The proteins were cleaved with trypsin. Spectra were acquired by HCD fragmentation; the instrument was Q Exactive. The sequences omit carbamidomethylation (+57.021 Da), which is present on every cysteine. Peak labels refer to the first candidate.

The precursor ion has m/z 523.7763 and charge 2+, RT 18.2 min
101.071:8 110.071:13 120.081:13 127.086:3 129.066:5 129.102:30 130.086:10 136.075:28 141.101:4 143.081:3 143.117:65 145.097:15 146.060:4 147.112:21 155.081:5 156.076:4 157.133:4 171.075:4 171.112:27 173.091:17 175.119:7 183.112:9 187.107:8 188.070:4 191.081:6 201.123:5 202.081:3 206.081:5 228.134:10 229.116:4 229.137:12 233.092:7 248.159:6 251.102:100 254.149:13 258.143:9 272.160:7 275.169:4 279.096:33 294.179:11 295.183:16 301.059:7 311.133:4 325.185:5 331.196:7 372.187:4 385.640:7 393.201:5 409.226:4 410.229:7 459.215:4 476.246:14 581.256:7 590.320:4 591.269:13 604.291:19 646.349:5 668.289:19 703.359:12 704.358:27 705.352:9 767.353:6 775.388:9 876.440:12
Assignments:
143.117,a2
129.102,y1-H2O
704.358,y6
171.112,b2
147.112,y1
476.246,y4
591.269,y5
254.149,b3-H2O
876.440,y8
130.086,y1-NH3
775.388,y7
258.143,y2-NH3
101.071,Q immonium
272.160,b3
325.185,b4-H2O
372.187,y3-NH3
459.215,y4-NH3
275.169,y2
Candidate: AVTALDSNQK
ID confidence: 99%
Modifications: none | Formula: C43H75N13O17 | Mass error: -2.2 ppm | Matched intensity: 36% | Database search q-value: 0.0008 | Order not shown by the fragments: A1-V2, S7-N8